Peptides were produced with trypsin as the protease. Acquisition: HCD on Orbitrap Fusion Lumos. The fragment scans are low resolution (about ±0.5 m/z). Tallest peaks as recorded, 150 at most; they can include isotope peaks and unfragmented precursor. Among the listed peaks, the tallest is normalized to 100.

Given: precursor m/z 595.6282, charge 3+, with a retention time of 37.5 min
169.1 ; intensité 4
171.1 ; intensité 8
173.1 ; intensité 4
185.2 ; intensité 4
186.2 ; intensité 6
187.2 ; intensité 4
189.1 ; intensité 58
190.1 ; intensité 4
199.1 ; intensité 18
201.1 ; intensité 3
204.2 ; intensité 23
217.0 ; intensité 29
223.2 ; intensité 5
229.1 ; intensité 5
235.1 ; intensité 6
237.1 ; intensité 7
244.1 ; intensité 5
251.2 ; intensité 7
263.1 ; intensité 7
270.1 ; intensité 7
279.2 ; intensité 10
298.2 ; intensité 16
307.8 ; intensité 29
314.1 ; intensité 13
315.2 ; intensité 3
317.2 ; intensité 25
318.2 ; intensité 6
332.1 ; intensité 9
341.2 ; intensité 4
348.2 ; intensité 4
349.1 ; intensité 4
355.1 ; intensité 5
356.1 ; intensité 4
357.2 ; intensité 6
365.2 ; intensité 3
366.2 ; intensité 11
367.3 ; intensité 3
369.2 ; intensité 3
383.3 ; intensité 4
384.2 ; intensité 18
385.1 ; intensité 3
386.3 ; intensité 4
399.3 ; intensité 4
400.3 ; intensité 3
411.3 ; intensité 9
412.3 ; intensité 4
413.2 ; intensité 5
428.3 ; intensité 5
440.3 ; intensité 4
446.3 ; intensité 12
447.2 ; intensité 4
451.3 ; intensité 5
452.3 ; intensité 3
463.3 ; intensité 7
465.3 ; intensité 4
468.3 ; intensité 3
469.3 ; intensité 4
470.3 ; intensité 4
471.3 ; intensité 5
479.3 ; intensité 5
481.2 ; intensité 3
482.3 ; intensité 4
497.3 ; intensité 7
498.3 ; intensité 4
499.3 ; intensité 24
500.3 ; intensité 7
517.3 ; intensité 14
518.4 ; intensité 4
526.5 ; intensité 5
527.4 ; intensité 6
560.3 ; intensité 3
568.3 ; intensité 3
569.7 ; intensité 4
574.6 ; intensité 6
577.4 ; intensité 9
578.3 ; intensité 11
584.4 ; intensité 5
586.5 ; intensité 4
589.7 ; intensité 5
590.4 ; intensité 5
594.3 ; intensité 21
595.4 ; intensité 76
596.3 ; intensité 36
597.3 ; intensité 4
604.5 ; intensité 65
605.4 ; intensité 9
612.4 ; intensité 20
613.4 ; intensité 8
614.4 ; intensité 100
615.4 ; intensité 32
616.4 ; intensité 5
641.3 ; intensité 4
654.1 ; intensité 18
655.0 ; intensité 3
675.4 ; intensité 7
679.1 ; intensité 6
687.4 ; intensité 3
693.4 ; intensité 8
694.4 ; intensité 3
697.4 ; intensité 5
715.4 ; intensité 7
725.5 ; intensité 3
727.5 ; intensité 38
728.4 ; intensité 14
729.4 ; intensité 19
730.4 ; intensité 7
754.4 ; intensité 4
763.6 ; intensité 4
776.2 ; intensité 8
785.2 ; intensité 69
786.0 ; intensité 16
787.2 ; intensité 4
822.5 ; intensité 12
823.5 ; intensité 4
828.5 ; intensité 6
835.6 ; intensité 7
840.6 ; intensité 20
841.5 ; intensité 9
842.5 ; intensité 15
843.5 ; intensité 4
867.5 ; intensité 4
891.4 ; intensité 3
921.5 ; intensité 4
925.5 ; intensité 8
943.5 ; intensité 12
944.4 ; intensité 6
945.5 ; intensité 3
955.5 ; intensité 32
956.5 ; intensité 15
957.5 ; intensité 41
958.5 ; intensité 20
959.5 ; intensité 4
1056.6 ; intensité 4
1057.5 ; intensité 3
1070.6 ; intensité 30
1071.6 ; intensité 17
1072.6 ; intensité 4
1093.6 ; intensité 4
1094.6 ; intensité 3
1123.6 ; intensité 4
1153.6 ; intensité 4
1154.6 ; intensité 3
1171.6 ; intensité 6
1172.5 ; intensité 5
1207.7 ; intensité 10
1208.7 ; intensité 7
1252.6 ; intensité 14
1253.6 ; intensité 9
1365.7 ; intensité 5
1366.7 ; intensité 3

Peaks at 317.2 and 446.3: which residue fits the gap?
The interval measures 129.1 and matches glutamate (E), residue mass 129.0.

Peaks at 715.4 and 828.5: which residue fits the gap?
The match is leucine or isoleucine (L/I): gap 113.1, residue mass 113.1.

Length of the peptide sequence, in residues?
Residues: 16.

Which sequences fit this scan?
  DTDFVHIDIDPAEIGK (99%)

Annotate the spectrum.
186.2 y2-H2O, 189.1 a2, 199.1 b2-H2O, 204.2 y2, 217.0 b2, 307.8 y6++, 314.1 b3-H2O, 317.2 y3, 332.1 b3, 428.3 y4-H2O, 446.3 y4, 447.2 y4 isotope, 499.3 y5-H2O, 500.3 y5-H2O isotope, 517.3 y5, 518.4 y5 isotope, 560.3 b5-H2O, 577.4 b10-H2O++, 578.3 b5, 604.5 y11++, 614.4 y6, 615.4 y6 isotope, 654.1 y12++, 715.4 b6, 727.5 y13++, 729.4 y7, 730.4 y7 isotope, 785.2 y14++, 828.5 b7, 842.5 y8, 843.5 y8 isotope, 925.5 b8-H2O, 943.5 b8, 944.4 b8 isotope, 957.5 y9, 958.5 y9 isotope, 1056.6 b9, 1057.5 b9 isotope, 1070.6 y10, 1071.6 y10 isotope, 1171.6 b10, 1172.5 b10 isotope, 1207.7 y11, 1208.7 y11 isotope

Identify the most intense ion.
The ion observed at m/z 614.4 is y6. It represents the last 6 residues (PAEIGK), charge 1+.